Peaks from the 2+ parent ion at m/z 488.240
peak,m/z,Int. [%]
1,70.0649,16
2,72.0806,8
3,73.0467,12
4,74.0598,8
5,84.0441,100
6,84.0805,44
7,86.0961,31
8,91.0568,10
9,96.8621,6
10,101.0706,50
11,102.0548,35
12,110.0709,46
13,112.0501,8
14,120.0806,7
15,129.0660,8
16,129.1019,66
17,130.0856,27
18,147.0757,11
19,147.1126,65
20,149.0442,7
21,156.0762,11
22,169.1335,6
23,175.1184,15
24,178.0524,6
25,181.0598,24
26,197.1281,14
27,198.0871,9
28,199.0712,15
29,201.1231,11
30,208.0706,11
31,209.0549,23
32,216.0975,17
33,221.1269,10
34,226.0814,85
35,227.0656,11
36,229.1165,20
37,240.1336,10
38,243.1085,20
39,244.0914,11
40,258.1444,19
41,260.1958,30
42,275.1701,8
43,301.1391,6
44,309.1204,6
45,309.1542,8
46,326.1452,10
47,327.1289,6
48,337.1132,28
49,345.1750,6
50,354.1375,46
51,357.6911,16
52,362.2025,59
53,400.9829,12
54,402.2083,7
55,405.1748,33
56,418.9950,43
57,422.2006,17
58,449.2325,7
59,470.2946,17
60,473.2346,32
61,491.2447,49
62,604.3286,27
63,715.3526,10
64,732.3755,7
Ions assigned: [(147.11, "y1"), (275.17, "y2"), (362.20, "y3"), (491.24, "y4"), (604.33, "y5"), (244.09, "b2"), (129.10, "y1-H2O"), (130.09, "y1-NH3"), (258.14, "y2-NH3"), (345.18, "y3-NH3"), (473.23, "y4-H2O"), (357.69, "y6-H2O 2+"), (226.08, "b2-H2O"), (227.07, "b2-NH3"), (354.14, "b3-H2O"), (102.05, "a1"), (216.10, "a2"), (84.04, "immonium E-H2O"), (84.08, "immonium K-NH3"), (86.10, "immonium L/I"), (101.07, "immonium Q")]
Likeliest peptide: ENQLESQK
Estimated probability: 0.99
Molecular formula: C39H66N12O17 | Calculated mass: 974.4669 Da | Matched intensity: 57% | Backbone bonds with an ion: 6 of 7 | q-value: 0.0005 | Order not fixed by the main ion series: E1-N2

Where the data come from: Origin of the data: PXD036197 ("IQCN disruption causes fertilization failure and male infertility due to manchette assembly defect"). The sample was obtained from Mus musculus. Sample details: strain: C57BL/6J; material: testis; time: 8 weeks of age; extract: calmodulin immunoprecipitation eluate. For digestion, trypsin was used. Tandem mass spectra were obtained on Q Exactive HF. Where isotope peaks gave a fragment's charge, it was converted to its singly charged m/z.